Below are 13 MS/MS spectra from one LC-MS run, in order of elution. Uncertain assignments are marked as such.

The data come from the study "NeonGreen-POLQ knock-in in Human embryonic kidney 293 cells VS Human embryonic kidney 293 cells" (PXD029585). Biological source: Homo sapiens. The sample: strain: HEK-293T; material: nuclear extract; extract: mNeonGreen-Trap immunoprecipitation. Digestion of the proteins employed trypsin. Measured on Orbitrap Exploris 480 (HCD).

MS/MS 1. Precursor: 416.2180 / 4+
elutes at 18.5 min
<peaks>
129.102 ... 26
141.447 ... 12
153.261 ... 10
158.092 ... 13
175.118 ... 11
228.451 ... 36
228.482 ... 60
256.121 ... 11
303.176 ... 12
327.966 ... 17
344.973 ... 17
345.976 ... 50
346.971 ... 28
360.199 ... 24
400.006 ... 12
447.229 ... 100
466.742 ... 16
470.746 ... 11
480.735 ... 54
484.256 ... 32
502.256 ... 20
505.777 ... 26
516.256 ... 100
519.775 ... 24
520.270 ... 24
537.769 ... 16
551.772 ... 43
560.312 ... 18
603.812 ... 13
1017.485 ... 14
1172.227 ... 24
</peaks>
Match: RREM[+15.9949]AAASAAAISGAGR (0.90)
Backbone bonds with an ion: 7 of 16
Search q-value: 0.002
Neutral mass: 1660.843 Da
Peaks accounted for: 158.092 -> y1-NH3, 175.118 -> y1, 303.176 -> y3, 360.199 -> y4, 447.229 -> y5, 480.735 -> b9^2, 516.256 -> b10^2, 551.772 -> b11^2, 560.312 -> y6

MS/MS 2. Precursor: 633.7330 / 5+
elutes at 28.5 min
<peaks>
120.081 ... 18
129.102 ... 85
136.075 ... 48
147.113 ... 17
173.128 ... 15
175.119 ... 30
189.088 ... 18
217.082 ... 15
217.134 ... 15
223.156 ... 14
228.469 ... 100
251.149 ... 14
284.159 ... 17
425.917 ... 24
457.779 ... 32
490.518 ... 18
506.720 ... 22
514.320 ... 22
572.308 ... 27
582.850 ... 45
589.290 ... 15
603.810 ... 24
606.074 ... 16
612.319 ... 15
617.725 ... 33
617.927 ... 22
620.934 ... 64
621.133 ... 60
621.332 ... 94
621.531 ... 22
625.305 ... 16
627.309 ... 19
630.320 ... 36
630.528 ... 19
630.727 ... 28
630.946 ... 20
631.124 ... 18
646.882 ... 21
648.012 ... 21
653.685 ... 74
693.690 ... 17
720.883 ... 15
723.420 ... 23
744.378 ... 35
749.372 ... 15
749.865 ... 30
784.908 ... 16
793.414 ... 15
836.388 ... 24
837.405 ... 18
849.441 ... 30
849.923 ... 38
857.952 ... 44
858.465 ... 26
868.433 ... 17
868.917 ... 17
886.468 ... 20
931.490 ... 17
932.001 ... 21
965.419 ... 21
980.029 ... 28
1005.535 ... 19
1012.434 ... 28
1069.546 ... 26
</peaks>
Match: VRGVAM[+15.9949]NPVEHPFGGGNHQHIGKPSTIRR (0.90)
Backbone bonds with an ion: 11 of 28
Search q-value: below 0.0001
Neutral mass: 3163.629 Da
Peaks accounted for: 120.081 -> b2-NH3^2, 175.119 -> y1, 457.779 -> y8^2, 514.320 -> y9^2, 572.308 -> y16^3, 582.850 -> y10^2, 603.810 -> b11^2, 612.319 -> b6-H2O, 620.934 -> parent-CH4SO^5, 621.133 -> parent-CH4SO^5 13C, 621.332 -> y17^3, 630.320 -> parent-NH3^5, 646.882 -> y11^2, 653.685 -> y18^3, 744.378 -> b7, 849.441 -> y16-NH3^2, 857.952 -> y16^2, 868.433 -> b17^2, 931.490 -> y17^2, 980.029 -> y18^2, 1069.546 -> b10

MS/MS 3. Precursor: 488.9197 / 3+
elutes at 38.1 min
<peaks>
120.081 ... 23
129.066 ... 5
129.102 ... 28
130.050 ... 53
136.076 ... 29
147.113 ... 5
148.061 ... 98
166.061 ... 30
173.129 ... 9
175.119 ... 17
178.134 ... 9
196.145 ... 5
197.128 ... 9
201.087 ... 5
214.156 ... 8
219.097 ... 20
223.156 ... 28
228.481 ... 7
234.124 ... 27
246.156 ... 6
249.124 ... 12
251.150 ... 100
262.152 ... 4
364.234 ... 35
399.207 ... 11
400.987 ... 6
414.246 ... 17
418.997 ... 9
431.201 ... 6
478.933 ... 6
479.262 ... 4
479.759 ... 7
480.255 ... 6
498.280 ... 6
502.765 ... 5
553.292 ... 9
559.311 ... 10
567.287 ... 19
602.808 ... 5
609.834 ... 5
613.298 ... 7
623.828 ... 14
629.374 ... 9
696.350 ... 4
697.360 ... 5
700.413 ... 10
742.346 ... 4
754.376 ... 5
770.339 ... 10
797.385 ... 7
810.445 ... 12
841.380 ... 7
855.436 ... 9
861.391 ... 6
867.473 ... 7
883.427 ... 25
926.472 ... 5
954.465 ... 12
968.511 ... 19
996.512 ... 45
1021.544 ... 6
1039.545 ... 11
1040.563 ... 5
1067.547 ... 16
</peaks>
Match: LHLLSRPQDGEAE (0.90)
Backbone bonds with an ion: 5 of 12
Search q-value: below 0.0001
Neutral mass: 1463.737 Da
Peaks accounted for: 130.050 -> y1-H2O, 148.061 -> y1, 201.087 -> y2-H2O, 219.097 -> y2, 223.156 -> a2, 251.150 -> b2, 364.234 -> b3, 559.311 -> b10^2, 623.828 -> b11^2

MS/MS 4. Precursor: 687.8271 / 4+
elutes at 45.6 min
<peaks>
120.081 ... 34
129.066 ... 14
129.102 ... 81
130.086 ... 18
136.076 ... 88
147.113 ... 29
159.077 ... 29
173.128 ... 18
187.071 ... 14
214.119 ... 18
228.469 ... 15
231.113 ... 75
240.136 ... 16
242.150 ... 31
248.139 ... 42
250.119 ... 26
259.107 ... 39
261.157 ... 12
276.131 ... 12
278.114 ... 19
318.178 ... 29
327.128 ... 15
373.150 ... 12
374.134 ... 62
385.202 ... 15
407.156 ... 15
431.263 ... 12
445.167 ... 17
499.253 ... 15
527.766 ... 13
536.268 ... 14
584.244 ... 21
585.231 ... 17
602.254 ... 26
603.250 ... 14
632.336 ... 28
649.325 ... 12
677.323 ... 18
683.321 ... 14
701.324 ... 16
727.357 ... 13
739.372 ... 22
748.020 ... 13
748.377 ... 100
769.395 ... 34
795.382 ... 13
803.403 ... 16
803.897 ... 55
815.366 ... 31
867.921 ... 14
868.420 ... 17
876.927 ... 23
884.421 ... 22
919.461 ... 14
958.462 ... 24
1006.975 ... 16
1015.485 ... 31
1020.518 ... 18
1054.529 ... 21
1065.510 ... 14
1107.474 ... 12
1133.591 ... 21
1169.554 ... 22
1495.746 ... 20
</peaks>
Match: QFDAGTVNYEQPTKDGIDHSNIGNK (0.99)
Backbone bonds with an ion: 16 of 24
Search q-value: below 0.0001
Neutral mass: 2747.279 Da
Peaks accounted for: 120.081 -> F immonium, 129.066 -> int. AG, 129.102 -> y1-H2O, 130.086 -> y1-NH3, 136.076 -> Y immonium, 147.113 -> y1, 159.077 -> int. GT, 187.071 -> int. DA, 214.119 -> int. VN, 248.139 -> a2, 250.119 -> int. NY-CO, 259.107 -> b2-NH3, 261.157 -> y2, 276.131 -> b2, 278.114 -> int. NY, 318.178 -> y3, 373.150 -> b3-H2O, 374.134 -> b3-NH3, 385.202 -> y7^2, 407.156 -> int. NYE, 431.263 -> y4, 445.167 -> b4-NH3, 499.253 -> y9^2, 527.766 -> y10^2, 602.254 -> b6-H2O, 632.336 -> y6, 649.325 -> y12^2, 677.323 -> y18^3, 683.321 -> parent-H2O^4, 701.324 -> b7-H2O, 739.372 -> y14-H2O^2, 748.377 -> y14^2, 769.395 -> y7, 803.403 -> y15-H2O^2, 803.897 -> y15-NH3^2, 815.366 -> b8-H2O, 867.921 -> y16-H2O^2, 868.420 -> y16-NH3^2, 876.927 -> y16^2, 884.421 -> y8, 958.462 -> y17^2, 1006.975 -> y18-NH3^2, 1015.485 -> y18^2, 1054.529 -> y10, 1107.474 -> b10-H2O, 1169.554 -> y11, 1495.746 -> y14

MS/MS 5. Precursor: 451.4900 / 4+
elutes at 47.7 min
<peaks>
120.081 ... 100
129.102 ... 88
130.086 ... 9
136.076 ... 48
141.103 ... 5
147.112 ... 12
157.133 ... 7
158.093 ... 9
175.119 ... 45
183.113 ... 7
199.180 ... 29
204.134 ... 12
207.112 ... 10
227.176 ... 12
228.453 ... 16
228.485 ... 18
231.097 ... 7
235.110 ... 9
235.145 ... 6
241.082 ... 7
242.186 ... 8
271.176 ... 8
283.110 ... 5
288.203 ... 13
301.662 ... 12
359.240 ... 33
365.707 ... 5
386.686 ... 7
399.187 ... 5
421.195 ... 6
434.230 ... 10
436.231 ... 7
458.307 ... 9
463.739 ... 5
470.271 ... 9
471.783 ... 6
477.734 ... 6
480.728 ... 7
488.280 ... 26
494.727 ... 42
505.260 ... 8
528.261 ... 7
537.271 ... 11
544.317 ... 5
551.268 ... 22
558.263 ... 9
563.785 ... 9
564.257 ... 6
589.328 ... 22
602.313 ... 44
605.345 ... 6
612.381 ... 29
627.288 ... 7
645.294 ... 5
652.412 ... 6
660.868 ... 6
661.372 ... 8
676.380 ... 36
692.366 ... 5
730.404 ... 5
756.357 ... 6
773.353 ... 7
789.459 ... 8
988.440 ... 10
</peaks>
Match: FSTEHRTELLTEALR (0.99)
Backbone bonds with an ion: 8 of 14
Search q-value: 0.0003
Neutral mass: 1801.931 Da
Peaks accounted for: 120.081 -> F immonium, 158.093 -> y1-NH3, 175.119 -> y1, 207.112 -> a2, 235.110 -> b2, 271.176 -> y2-NH3, 288.203 -> y2, 359.240 -> y3, 421.195 -> b7-H2O^2, 470.271 -> y4-H2O, 488.280 -> y4, 494.727 -> b8^2, 551.268 -> b9^2, 589.328 -> y5, 660.868 -> y11-H2O^2, 661.372 -> y11-NH3^2, 988.440 -> b8

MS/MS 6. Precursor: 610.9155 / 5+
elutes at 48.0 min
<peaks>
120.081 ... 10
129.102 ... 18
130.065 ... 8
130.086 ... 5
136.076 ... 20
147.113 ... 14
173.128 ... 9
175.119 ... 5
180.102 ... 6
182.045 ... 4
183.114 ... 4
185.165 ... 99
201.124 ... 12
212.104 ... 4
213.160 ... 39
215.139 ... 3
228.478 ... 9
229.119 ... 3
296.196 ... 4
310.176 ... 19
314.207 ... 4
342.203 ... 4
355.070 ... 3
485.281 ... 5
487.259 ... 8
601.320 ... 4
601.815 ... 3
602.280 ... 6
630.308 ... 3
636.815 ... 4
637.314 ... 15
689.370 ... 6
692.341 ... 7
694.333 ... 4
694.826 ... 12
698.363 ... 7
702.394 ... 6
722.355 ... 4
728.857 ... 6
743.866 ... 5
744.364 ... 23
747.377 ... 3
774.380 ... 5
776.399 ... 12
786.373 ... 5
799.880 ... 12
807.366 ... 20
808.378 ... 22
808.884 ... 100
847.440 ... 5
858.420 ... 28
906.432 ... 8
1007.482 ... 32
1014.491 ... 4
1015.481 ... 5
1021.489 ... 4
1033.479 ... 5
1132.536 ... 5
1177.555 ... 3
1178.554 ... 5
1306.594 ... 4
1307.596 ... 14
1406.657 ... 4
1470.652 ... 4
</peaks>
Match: RTASAPNLAETEKETAEHLDLAGASSRPK (0.60); alternatively anything else (0.40)
Neutral mass: 3049.541 Da
Peaks accounted for: 129.102 -> y1-H2O, 130.086 -> y1-NH3, 147.113 -> y1, 487.259 -> b5, 698.363 -> b7, 702.394 -> y7, 722.355 -> b20^3, 747.377 -> y21^3
Probable second peptide in the scan: VITVDGNICTGK, charge 2, m/z 610.32; its peaks: 213.160 -> b2, 314.207 -> b3, 692.341 -> y7, 807.366 -> y8, 906.432 -> y9, 1007.482 -> y10

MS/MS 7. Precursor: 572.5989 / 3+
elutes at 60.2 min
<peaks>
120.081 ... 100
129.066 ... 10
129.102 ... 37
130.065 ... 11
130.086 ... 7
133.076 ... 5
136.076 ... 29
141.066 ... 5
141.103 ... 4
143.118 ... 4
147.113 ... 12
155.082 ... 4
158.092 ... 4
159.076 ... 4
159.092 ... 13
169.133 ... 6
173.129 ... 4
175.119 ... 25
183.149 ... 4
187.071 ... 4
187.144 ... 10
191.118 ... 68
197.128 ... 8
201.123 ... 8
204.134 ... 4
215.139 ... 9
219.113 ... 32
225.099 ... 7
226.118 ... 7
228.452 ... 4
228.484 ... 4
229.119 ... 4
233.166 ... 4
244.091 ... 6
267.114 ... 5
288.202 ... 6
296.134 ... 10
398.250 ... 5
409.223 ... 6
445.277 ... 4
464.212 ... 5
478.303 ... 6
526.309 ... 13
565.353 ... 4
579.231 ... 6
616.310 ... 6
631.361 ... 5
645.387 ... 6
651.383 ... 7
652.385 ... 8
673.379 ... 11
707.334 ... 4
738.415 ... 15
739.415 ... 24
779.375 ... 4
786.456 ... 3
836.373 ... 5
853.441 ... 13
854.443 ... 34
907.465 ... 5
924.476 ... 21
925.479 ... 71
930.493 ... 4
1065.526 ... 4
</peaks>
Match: KGADIMYTGTVDCWR (0.90)
Backbone bonds with an ion: 6 of 14
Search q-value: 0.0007
Neutral mass: 1714.775 Da
Peaks accounted for: 120.081 -> b3-H2O^2, 136.076 -> Y immonium, 158.092 -> y1-NH3, 159.092 -> W immonium, 175.119 -> y1, 244.091 -> int. GAD, 464.212 -> y3, 579.231 -> y4, 616.310 -> b6, 779.375 -> b7, 836.373 -> y7
Probable second peptide in the scan: AFADSSYLLR, charge 2, m/z 571.80; its peaks: 219.113 -> b2, 288.202 -> y2, 651.383 -> y5, 738.415 -> y6, 853.441 -> y7, 924.476 -> y8

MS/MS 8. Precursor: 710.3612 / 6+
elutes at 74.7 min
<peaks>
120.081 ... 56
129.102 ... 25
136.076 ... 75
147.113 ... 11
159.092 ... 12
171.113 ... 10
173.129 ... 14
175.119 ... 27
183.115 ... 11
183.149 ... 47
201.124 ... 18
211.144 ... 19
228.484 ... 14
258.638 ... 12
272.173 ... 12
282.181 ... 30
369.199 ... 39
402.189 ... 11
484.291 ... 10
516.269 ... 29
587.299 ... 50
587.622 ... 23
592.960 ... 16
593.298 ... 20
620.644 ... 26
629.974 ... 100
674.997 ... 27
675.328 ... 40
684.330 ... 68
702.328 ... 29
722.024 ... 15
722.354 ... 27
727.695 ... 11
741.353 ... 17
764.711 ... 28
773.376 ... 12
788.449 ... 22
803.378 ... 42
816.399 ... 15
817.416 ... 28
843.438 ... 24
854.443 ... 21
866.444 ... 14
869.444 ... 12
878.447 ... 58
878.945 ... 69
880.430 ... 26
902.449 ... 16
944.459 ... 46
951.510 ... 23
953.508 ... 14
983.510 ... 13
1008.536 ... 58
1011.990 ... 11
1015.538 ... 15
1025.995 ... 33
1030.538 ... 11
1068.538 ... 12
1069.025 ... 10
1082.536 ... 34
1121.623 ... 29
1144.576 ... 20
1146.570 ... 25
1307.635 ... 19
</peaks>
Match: LRVDFADTEHRYQQQYLQPLPLTHYELVTDAFGHR (0.99)
Backbone bonds with an ion: 20 of 34
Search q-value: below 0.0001
Neutral mass: 4256.124 Da
Peaks accounted for: 120.081 -> F immonium, 136.076 -> Y immonium, 175.119 -> y1, 183.149 -> int. PL-CO, 211.144 -> int. PL, 258.638 -> y4^2, 369.199 -> y3, 402.189 -> y7^2, 484.291 -> b4, 516.269 -> y4, 587.299 -> y5, 629.974 -> b15^3, 684.330 -> b16^3, 702.328 -> y6, 722.024 -> b17^3, 722.354 -> b17^3 13C, 741.353 -> int. PLTHYE, 764.711 -> b18^3, 773.376 -> y13^2, 803.378 -> y7, 816.399 -> b13^2, 817.416 -> b7, 869.444 -> y15-H2O^2, 878.447 -> y15^2, 878.945 -> y15^2 13C, 880.430 -> b14^2, 902.449 -> y8, 944.459 -> b15^2, 983.510 -> y17^2, 1015.538 -> y9, 1025.995 -> b16^2, 1082.536 -> b17^2, 1144.576 -> y10, 1146.570 -> b18^2, 1307.635 -> y11
Probable second peptide in the scan: VTVLGYGLLTADAK, charge 2, m/z 710.91; its peaks: 147.113 -> y1, 201.124 -> b2, 788.449 -> y8, 951.510 -> y9, 1008.536 -> y10, 1121.623 -> y11

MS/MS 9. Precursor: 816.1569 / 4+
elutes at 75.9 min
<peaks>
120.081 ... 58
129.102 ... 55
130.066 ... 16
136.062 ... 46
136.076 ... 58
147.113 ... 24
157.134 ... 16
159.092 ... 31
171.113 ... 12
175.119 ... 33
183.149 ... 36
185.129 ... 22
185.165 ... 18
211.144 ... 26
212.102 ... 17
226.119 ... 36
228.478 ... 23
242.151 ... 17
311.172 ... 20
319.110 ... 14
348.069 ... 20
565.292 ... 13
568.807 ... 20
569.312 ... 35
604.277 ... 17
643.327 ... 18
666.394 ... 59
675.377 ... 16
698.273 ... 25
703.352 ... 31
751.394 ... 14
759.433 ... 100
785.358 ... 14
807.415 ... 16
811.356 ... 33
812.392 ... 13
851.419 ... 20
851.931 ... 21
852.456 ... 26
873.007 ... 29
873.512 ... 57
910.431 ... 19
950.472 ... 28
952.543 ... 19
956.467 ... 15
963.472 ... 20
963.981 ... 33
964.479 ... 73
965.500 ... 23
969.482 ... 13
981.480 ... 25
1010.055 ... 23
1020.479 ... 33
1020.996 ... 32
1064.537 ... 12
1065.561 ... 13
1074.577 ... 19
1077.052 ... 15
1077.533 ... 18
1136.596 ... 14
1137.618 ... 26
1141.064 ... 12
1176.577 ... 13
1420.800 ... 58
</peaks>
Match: LGLHQQGSEPSYLDRTEQLQAVLCSTMEK (0.90)
Backbone bonds with an ion: 11 of 28
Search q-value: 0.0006
Neutral mass: 3260.598 Da
Peaks accounted for: 129.102 -> y1-H2O, 130.066 -> y2-NH3^2, 136.076 -> Y immonium, 147.113 -> y1, 171.113 -> b2, 698.273 -> y6, 811.356 -> y7, 910.431 -> y8, 950.472 -> b9, 956.467 -> b17^2, 963.472 -> y9-H2O, 981.480 -> y9, 1020.479 -> b18^2, 1064.537 -> y18^2, 1077.052 -> b19^2, 1141.064 -> b20^2, 1176.577 -> b21^2

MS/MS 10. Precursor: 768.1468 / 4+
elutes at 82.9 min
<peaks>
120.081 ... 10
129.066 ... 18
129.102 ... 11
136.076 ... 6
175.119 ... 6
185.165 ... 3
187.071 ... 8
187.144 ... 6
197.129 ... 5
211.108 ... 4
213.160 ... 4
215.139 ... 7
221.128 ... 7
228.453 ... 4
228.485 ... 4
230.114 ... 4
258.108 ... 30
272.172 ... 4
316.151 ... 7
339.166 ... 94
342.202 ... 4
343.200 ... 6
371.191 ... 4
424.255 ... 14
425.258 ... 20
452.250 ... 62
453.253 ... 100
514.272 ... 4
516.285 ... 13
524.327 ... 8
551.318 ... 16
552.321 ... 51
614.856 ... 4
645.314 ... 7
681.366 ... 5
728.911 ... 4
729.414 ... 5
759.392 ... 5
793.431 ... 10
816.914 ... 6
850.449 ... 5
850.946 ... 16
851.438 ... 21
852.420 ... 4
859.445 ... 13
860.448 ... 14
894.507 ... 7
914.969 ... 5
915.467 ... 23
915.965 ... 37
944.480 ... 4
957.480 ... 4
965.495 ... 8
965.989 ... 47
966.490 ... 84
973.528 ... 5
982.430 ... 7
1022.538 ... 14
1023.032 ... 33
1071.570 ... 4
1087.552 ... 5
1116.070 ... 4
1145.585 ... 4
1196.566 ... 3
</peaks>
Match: LLGREVPEHITEEELKTLMECVSNTAK (0.60); alternatively anything else (0.40)
Neutral mass: 3068.558 Da
Peaks accounted for: 129.102 -> y1-H2O, 516.285 -> b9^2, 552.321 -> b5-NH3, 816.914 -> b14^2, 894.507 -> b8, 982.430 -> y9, 1196.566 -> y11
Probable second peptide in the scan: AGELTEDEVERVITIMQNPR, charge 3, m/z 767.39; its peaks: 129.066 -> b2, 175.119 -> y1, 258.108 -> b3, 272.172 -> y2, 371.191 -> b4, 514.272 -> y4, 645.314 -> y5, 859.445 -> y7

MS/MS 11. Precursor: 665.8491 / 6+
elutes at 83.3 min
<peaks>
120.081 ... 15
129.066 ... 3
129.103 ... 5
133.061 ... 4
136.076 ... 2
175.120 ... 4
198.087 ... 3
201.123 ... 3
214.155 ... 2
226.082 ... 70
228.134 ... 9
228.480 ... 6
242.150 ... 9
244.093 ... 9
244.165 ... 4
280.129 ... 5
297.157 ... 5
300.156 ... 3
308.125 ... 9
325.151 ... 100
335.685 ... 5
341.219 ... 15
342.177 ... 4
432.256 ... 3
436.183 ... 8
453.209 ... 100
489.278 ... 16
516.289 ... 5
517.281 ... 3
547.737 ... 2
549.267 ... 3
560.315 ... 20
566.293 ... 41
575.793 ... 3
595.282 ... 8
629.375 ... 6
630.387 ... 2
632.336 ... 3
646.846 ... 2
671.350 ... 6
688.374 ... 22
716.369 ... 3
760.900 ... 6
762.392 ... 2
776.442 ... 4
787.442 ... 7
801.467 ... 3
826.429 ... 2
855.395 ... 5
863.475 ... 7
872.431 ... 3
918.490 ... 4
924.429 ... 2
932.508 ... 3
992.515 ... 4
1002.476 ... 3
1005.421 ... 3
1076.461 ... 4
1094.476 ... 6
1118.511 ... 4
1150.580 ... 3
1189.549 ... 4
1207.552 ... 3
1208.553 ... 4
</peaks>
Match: KEIIQDVTLHDLDVANARPQGGQDILSMMGQLMKPK (0.60); alternatively anything else (0.40)
Neutral mass: 3989.051 Da
Peaks accounted for: 129.103 -> y1-H2O, 244.165 -> y2, 575.793 -> y10^2, 632.336 -> y11^2, 646.846 -> b11^2, 760.900 -> b13^2, 801.467 -> y7, 932.508 -> y8, 1150.580 -> y10

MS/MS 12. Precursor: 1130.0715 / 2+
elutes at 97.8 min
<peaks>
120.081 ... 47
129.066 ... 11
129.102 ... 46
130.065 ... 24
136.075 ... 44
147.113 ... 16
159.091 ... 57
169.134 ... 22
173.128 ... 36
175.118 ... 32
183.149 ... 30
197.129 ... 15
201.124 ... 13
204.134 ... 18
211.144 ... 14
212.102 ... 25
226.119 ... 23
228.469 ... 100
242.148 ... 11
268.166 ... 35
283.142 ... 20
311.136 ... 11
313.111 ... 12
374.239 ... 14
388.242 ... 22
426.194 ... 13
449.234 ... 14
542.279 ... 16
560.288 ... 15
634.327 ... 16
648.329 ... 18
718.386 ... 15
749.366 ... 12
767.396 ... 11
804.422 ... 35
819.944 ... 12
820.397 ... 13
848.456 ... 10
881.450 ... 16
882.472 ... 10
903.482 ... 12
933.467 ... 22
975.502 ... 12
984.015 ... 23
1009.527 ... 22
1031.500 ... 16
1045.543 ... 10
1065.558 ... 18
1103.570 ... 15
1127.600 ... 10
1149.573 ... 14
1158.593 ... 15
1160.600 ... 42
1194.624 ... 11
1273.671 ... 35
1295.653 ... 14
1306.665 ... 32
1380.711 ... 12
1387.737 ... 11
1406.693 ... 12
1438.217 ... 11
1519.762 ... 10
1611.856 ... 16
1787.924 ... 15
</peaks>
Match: EYPNSGPQLLGGILADEMGLGK (0.99)
Backbone bonds with an ion: 12 of 21
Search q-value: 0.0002
Neutral mass: 2258.128 Da
Peaks accounted for: 129.102 -> y1-H2O, 136.075 -> Y immonium, 147.113 -> y1, 204.134 -> y2, 283.142 -> int. GPQ, 374.239 -> y4, 634.327 -> y6, 820.397 -> y8, 933.467 -> y9, 975.502 -> y20-NH3^2, 984.015 -> y20^2, 1065.558 -> y21^2, 1103.570 -> y11, 1160.600 -> y12, 1273.671 -> y13, 1611.856 -> y16

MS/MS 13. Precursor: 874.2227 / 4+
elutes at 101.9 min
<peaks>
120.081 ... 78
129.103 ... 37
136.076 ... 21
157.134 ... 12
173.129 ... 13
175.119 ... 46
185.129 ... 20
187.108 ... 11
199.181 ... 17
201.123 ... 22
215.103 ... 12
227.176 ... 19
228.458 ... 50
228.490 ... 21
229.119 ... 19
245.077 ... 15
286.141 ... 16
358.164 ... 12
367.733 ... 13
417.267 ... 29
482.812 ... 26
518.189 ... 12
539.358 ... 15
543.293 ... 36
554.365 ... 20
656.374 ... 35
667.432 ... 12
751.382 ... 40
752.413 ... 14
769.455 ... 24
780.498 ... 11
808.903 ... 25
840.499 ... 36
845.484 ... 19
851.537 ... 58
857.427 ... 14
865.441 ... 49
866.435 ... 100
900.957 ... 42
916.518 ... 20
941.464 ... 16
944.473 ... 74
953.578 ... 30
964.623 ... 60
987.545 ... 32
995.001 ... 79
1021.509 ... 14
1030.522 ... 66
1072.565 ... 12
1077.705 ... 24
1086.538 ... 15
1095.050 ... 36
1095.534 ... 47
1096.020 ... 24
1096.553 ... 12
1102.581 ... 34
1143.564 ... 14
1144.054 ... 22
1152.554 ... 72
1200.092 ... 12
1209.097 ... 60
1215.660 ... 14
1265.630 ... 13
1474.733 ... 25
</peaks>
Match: ALIKQPTVLILDEATSALDAESERVVQEALDR (0.90)
Backbone bonds with an ion: 15 of 31
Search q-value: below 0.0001
Neutral mass: 3492.862 Da
Peaks accounted for: 157.134 -> a2, 173.129 -> int. TV-CO, 175.119 -> y1, 185.129 -> b2, 199.181 -> int. LI-CO, 201.123 -> int. TV, 227.176 -> int. LI, 229.119 -> int. LD, 245.077 -> int. DE, 358.164 -> int. LDE, 367.733 -> b7-H2O^2, 417.267 -> b8-H2O^2, 482.812 -> b9^2, 539.358 -> b10^2, 554.365 -> b5, 751.382 -> y13^2, 808.903 -> y14^2, 851.537 -> b8, 865.441 -> y15^2, 900.957 -> y16^2, 944.473 -> y17^2, 964.623 -> b9, 995.001 -> y18^2, 1021.509 -> y19-H2O^2, 1030.522 -> y19^2, 1077.705 -> b10, 1086.538 -> y20-NH3^2, 1095.050 -> y20^2, 1143.564 -> y21-H2O^2, 1144.054 -> y21-NH3^2, 1152.554 -> y21^2, 1200.092 -> y22-H2O^2, 1209.097 -> y22^2, 1265.630 -> y23^2